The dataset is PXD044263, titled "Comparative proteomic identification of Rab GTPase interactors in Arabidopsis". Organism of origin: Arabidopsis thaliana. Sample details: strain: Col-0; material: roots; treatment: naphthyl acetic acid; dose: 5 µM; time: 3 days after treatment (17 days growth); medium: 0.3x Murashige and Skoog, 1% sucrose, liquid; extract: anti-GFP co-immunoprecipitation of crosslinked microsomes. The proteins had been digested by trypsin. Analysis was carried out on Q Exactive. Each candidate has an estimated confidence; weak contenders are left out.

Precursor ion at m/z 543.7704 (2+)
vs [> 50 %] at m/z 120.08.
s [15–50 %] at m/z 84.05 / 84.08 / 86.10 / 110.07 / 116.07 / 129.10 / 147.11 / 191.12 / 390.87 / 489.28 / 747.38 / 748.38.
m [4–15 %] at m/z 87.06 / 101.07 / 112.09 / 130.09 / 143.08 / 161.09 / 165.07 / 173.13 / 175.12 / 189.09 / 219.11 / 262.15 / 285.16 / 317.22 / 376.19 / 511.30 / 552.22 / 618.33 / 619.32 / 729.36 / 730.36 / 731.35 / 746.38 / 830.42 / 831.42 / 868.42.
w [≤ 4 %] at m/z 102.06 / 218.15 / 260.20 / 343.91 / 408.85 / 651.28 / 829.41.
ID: AFNNEGHVAK
Match confidence: 99%
Elemental formula: C47H71N15O15; Calculated mass: 1085.5254 Da; Error: +0.8 ppm; Intensity explained: 52%; Neutral mass: 1085.526 Da; Residues whose order the peaks leave open: A1-F2, N3-E5, G6-H7
Labelled peaks: 84.05 imm. E-H2O, 84.08 imm. K-NH3, 87.06 imm. N, 102.06 imm. E, 110.07 imm. H, 120.08 imm. F, 129.10 y1-H2O, 130.09 y1-NH3, 147.11 y1, 191.12 a2, 218.15 y2, 219.11 b2, 317.22 y3, 511.30 y5, 868.42 y8